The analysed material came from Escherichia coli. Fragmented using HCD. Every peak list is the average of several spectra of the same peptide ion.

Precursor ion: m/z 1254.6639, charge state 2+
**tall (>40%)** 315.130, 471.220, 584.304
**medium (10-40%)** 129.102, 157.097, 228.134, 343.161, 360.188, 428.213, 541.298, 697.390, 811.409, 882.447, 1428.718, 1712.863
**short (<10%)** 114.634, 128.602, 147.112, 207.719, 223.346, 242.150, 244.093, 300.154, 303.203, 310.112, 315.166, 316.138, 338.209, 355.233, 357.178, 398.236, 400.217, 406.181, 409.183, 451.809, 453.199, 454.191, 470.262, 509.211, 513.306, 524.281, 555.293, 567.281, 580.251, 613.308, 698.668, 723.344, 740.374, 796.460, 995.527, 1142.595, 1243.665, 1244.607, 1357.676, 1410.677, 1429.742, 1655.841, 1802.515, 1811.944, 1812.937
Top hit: [+43.0058]-IADQLIVGGGIANTFIAAQGHDVGK
Probability correct: 99%
Modified residues: carbamylation on the N-terminus
Intensity explained: 88%
From protein: Phosphoglycerate kinase (pgk, P0A799)
Residues whose order the peaks leave open: G9-I11, Q19-G20, H21-D22, V23-G24
Explained peaks: 147.11 y1+; 303.20 y3+; 555.29 y5+; 740.37 y7+; 811.41 y8+; 882.45 y9+; 995.53 y10+; 1142.60 y11+; 1243.67 y12+; 1357.68 y13+; 1428.72 y14+; 1655.84 y17+; 1712.86 y18+; 1811.94 y19+; 157.10 b1+; 228.13 b2+; 343.16 b3+; 471.22 b4+; 584.30 b5+; 697.39 b6+; 796.46 b7+; 400.22 y4-H2O+; 723.34 y7-NH3+; 613.31 y12-H2O++; 454.19 b4-NH3+; 567.28 b5-NH3+; 129.10 a1+; 315.17 a3+; 242.15 int(QL); 244.09 int(DQ); 310.11 int(GHD); 315.13 int(ADQ); 355.23 int(QLI); 357.18 int(DQL); 409.18 int(GHDV); 428.21 int(ADQL); 470.26 int(DQLI); 316.14 int(ADQ) M+1; 1429.74 y14+ M+1; 1812.94 y19+ M+1